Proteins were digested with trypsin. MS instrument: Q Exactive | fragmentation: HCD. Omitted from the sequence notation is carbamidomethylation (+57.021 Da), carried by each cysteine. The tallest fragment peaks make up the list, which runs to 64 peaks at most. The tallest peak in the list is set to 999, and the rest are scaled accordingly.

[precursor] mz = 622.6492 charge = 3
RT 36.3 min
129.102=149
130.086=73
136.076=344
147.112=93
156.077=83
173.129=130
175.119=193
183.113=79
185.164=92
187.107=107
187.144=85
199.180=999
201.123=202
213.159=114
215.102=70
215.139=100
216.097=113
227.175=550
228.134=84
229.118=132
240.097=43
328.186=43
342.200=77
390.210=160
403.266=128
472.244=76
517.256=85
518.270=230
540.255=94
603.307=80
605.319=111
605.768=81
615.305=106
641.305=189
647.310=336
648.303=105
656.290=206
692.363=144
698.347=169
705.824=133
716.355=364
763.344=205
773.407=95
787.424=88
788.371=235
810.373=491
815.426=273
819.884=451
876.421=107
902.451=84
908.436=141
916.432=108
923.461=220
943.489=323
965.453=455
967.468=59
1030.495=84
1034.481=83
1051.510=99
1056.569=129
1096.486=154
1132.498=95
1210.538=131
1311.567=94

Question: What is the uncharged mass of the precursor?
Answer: First m/z − 1.00728, then × 3: 1864.926 Da.

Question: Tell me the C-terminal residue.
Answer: R, that is, arginine.

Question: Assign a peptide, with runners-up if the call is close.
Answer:
1. TRLDETVQLYEQSQR	0.99

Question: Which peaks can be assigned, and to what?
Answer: 175.119 y1, 390.210 y3, 518.270 y4, 647.310 y5, 810.373 y6, 923.461 y7, 1051.510 y8, 615.305 b5, 716.355 b6, 815.426 b7, 943.489 b8, 472.244 b8^2, 1056.569 b9, 1034.481 y8-17, 517.256 y8-18^2, 698.347 b6-18, 136.076 immonium Y

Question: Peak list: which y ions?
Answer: y1, y3, y4, y5, y6, y7 and y8.

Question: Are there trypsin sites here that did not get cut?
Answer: The enzyme failed to cut after R2, giving a count of 1.